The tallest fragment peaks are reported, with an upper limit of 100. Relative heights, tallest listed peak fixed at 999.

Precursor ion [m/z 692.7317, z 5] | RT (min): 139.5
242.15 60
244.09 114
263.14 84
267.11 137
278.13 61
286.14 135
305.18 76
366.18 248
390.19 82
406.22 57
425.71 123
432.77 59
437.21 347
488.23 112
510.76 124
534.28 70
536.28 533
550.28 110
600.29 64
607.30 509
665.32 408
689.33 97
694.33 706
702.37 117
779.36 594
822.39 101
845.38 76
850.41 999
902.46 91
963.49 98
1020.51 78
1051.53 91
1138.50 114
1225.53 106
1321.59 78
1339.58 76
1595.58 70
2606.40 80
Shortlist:
* (+42.01)-SHVAVENALGLDQQFAGLDLNSSDNQSGGSTASK 0.99
Share of listed intensity explained: 85%
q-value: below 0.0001
Species: Mus musculus
Precursor neutral mass: 3458.622 Da
Peaks accounted for:
ALG internal: 242.15
EN internal: 244.09
b2: 267.11
GLD internal: 286.14
y3: 305.18
b3: 366.18
b7++: 390.19
y4: 406.22
b8++: 425.71
b4: 437.21
b10++: 510.76
b5: 536.28
y6: 550.28
y7: 607.30
b6: 665.32
precursor-NH3^5: 689.33
y8: 694.33
b7: 779.36
y9: 822.39
b8: 850.41
b9: 963.49
b10: 1020.51
y12: 1138.50
y13: 1225.53
y14: 1339.58

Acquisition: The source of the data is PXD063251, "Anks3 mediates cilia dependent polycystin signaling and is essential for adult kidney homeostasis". In terms of species, the sample is from Mus musculus. Anti-Anks3 immunoprecipitation with Protein G magnetic beads; SDS-PAGE, 75 kDa band excised, in-gel reduction, alkylation and trypsin digestion; nanoACQUITY C18 nanoLC, Orbitrap HCD MS/MS, label-free quantitation, triplicate injections. Experimental condition: strain: Pkd1 flox/flox; Pax8rtTA; TetOCre; material: primary kidney cell culture; extract: anti-Anks3 immunoprecipitate, 75 kDa gel band. Cleaved with trypsin. Source instrument: Q Exactive Plus.